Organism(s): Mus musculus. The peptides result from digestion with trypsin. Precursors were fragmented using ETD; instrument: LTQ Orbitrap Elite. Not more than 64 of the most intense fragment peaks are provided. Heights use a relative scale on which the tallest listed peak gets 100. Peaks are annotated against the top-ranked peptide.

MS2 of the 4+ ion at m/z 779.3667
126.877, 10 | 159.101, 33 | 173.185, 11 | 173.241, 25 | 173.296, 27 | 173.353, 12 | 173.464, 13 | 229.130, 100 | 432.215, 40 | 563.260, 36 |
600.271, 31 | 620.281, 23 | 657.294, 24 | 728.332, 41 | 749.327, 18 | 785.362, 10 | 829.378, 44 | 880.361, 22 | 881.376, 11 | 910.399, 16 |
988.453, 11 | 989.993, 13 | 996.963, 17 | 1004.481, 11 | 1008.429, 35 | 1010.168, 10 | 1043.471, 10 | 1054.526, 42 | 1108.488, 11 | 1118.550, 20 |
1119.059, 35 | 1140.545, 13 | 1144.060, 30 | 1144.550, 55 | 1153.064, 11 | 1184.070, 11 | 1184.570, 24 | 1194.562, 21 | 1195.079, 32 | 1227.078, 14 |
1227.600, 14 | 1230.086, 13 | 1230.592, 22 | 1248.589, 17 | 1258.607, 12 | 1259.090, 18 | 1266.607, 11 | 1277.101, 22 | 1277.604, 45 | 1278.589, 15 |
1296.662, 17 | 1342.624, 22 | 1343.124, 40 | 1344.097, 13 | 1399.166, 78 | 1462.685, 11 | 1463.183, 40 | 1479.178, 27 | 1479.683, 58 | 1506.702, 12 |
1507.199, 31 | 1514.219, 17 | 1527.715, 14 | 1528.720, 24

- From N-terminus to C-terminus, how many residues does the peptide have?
  A total of 29 residues.

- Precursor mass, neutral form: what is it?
  Applying (m/z − 1.00728) × 4 yields 3113.438 Da.

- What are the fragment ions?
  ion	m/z
z1	159.10
z3	432.22
z4	563.26
c6	600.27
z5	620.28
c7	657.29
c8	728.33
z6	749.33
c9	829.38
z7	880.36
z16 2+	910.40
z17 2+	988.45
c20 2+	989.99
z28 3+	1004.48
z8	1008.43
c21 2+	1054.53
c22 2+	1118.55
c22 2+ isotope	1119.06
z20 2+	1144.06
c23 2+	1184.07
c23 2+ isotope	1184.57
z21 2+	1194.56
z22 2+	1230.09
z22 2+ isotope	1230.59
c24 2+	1248.59
z23 2+	1258.61
c25 2+	1277.10
c25 2+ isotope	1277.60
c13	1296.66
c26 2+	1342.62
c26 2+ isotope	1343.12
c27 2+	1399.17
z27 2+	1462.69
c28 2+	1479.18
c28 2+ isotope	1479.68

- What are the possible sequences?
  SSEAAHGATLPTRGPELSAQEQMEGMLC[+57.0215]R
Est. probability: 99%

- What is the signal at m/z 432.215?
  You are looking at z3 at m/z 432.215, which corresponds to the last 3 residues (LCR), charge 1+.

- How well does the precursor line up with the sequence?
  That is an error of +1.6 ppm, since the calculated m/z is 779.3655.

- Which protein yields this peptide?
  Spectrin beta chain (Sptbn2, Q68FG2), residues 2199 to 2227.

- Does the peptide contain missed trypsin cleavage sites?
  The number of missed sites is 1: after R13.